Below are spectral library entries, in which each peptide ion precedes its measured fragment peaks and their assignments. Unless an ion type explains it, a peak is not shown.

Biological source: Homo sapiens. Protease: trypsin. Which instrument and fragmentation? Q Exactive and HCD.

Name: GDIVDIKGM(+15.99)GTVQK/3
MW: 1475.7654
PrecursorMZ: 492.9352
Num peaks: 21
129.103 100 y1-18
130.087 21 y1-17
145.062 8 a2
147.114 28 y1
173.057 8 b2
257.163 7 y2-18
258.147 15 a3
275.174 5 y2
286.141 18 b3
328.188 4 int(DIV)
432.739 17 y8^2
457.279 8 y4-18
489.281 23 y9^2
514.793 9 y10-64^2
532.309 8 y5
546.793 17 y10^2
596.327 12 y11^2
672.373 26 y7-64
736.371 29 y7
800.469 9 y8-64
864.472 11 y8
Confidence: very strong, 99%

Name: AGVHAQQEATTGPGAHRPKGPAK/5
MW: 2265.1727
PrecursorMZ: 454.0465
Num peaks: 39
127.088 13 int(GP-28)
129.067 11 b2
129.103 32 y1-18
130.087 29 y1-17
145.098 9 int(AT-28)
147.114 15 y1
155.083 21 int(GP)
157.098 9 int(GV)
173.094 16 int(AT)
209.105 12 int(HA)
212.105 8 int(GPG)
282.651 13 b6^2
294.159 11 int(GVH)
315.205 8 y3
337.200 9 a4
346.679 8 b7^2
365.195 21 b4
372.229 21 y4
372.555 42 y11^3
391.562 15 y12^3
402.690 10 b8-17^2
411.202 10 b8^2
436.232 24 b5
445.774 16 y8^2
481.290 9 y9^2
509.802 46 y10^2
549.821 11 y11-17^2
558.331 81 y11^2
564.293 37 b6
586.841 100 y12^2
597.377 15 y6
628.358 11 y13-18^2
637.365 59 y13^2
687.882 17 y14^2
692.353 24 b7
723.405 10 y15^2
804.367 15 b8-17
821.393 15 b8
890.527 16 y8
Confidence: very strong, 99%